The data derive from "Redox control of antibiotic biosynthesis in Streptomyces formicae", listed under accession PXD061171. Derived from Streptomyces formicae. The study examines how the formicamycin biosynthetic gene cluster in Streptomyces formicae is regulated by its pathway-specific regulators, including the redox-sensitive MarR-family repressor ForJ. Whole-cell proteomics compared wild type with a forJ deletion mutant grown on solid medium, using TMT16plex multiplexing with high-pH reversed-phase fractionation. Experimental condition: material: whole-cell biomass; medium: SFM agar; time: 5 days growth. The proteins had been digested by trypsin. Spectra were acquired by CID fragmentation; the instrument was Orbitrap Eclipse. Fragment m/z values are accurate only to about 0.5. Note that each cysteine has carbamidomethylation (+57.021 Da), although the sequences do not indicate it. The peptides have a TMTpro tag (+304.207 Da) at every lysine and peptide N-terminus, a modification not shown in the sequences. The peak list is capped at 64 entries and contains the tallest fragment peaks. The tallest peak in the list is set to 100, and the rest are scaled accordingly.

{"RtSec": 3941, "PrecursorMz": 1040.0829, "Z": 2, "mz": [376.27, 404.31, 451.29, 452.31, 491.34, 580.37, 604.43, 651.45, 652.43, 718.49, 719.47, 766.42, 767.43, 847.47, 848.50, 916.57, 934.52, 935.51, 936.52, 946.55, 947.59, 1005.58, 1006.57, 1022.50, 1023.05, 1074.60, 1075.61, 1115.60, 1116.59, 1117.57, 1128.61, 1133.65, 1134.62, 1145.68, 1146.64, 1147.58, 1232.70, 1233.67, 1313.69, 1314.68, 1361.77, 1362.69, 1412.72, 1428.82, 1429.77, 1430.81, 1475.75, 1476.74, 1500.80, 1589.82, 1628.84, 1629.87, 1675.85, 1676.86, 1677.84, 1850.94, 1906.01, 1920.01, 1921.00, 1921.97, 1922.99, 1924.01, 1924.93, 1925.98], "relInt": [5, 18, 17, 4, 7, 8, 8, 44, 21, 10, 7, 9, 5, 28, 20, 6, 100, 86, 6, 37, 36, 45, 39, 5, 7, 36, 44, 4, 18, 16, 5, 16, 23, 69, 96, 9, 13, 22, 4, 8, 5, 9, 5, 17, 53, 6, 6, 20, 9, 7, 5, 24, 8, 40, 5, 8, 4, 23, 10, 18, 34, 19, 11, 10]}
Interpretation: VSLNEVQAPADAEK 99%
Mods: only the fixed ones; Calculated monoisotopic mass: 2078.1505 Da; Matched intensity: 44%; Bonds covered: 12 of 13; Source protein: Putative secreted protein (KY5_1774c, A0A291Q5B0); Residues: 67-80; Species: Streptomyces formicae; Neutral mass: 2078.151 Da; Stretches of unproven order: P9-A10
Assigned peaks: 934.52 = y6+, 1145.68 = b8+, 1005.58 = y7+, 651.45 = y3+, 946.55 = b6+, 1074.60 = b7+, 847.47 = b5+, 652.43 = y3+ 13C, 404.31 = b1+, 1116.59 = y8-NH3+, 451.29 = y1+, 1428.82 = b11+, 1133.65 = y8+, 1232.70 = y9+, 718.49 = b4+, 766.42 = y4+, 580.37 = y2+, 604.43 = b3+, 1675.85 = y13+, 491.34 = b2+, 1475.75 = y11+, 916.57 = y6-H2O+, 1628.84 = b13+, 1361.77 = y10+, 376.27 = a1+, 767.43 = y4+ 13C, 1128.61 = b8-NH3+, 452.31 = y1+ 13C, 1115.60 = y8-H2O+, 1313.69 = b10+